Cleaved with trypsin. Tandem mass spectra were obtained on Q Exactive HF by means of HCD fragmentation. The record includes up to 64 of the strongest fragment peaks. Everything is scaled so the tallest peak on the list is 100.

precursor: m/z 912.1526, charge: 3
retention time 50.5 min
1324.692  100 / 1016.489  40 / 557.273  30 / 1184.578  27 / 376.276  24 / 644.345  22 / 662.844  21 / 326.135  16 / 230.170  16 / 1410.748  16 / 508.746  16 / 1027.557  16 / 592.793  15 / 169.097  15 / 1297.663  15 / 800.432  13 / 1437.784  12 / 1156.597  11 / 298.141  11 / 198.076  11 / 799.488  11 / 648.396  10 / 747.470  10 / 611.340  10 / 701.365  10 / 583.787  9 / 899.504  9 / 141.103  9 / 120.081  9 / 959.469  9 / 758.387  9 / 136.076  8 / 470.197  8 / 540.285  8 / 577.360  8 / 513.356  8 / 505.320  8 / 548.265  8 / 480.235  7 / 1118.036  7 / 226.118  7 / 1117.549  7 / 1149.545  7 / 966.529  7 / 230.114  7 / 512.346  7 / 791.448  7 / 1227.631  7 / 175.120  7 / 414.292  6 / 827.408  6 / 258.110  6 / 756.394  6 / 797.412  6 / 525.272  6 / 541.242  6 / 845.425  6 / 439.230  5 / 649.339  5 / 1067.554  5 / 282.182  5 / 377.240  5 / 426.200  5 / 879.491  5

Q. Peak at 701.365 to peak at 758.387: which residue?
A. Observed difference: 57.022. Matching residue: glycine (G). Residue mass: 57.021.

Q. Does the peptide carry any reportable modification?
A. Yes, it is modified: a TMT 6/10/11-plex tag on the N-terminus.

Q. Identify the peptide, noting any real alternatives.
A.
1. [+229.1629]-EEGVGGSGGGPALLPAEGAVFLTTYR	near certain, 99%

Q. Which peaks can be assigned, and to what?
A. 175.120 (y1), 439.230 (y3), 540.285 (y4), 800.432 (y6), 899.504 (y7), 1027.557 (y9), 1156.597 (y10), 1227.631 (y11), 1324.692 (y12), 662.844 (y12++), 1437.784 (y13), 644.345 (b4), 701.365 (b5), 758.387 (b6), 845.425 (b7), 959.469 (b9), 1016.489 (b10), 1184.578 (b12), 1297.663 (b13), 1410.748 (b14), 879.491 (y17-H2O++), 827.408 (b7-H2O), 141.103 (internal-PA-CO), 169.097 (internal-PA), 226.118 (internal-GPA), 258.110 (internal-AEG), 282.182 (internal-PAL), 298.141 (internal-PAE), 426.200 (internal-PAEGA), 525.272 (internal-PAEGAV), 120.081 (imm(F)), 136.076 (imm(Y)), 230.170 (tag ion)

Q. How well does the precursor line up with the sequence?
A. Theory gives m/z 912.1465; the error is then +6.7 ppm.

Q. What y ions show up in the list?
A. y1, y3, y4, y6, y7, y9, y10, y11, y12 and y13.

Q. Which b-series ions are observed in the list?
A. b4, b5, b6, b7, b9, b10, b12, b13 and b14.

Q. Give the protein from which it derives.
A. SET binding factor 1 (Sbf1, M0RAP5), residues 910 to 935; it is shared, with other genes numbering 1.